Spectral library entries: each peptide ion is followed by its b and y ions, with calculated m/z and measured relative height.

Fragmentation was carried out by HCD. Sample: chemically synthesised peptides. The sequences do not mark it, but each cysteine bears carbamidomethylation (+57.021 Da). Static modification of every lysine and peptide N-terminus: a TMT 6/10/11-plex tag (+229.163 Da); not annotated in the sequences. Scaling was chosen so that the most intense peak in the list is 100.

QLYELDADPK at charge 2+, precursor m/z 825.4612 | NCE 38
358.229 33 b1
376.276 10 y1
471.313 19 b2
473.328 100 y2
588.355 1 y3
634.376 9 b3
659.393 2 y4
763.419 12 b4
876.503 3 b5
887.504 1 y6
991.530 8 b6
1062.567 1 b7
1177.594 8 b8

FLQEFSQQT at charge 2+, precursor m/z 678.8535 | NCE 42
120.066 8 y1
248.124 3 y2
377.239 49 b1
490.323 60 b2
618.381 74 b3
747.424 100 b4
894.492 18 b5
981.524 6 b6
1109.583 1 b7

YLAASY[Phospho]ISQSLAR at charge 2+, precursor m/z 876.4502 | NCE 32
175.119 52 y1
246.156 17 y2
359.240 10 y3
393.234 100 b1
446.272 19 y4
506.318 72 b2
574.331 8 y5
577.355 56 b3
648.392 36 b4
661.363 12 y6
735.424 17 b5
774.447 9 y7
978.453 19 b6
1091.538 22 b7
1104.509 31 y9
1175.546 46 y10
1178.570 8 b8
1246.583 54 y11
1359.667 35 y12
1577.781 17 b12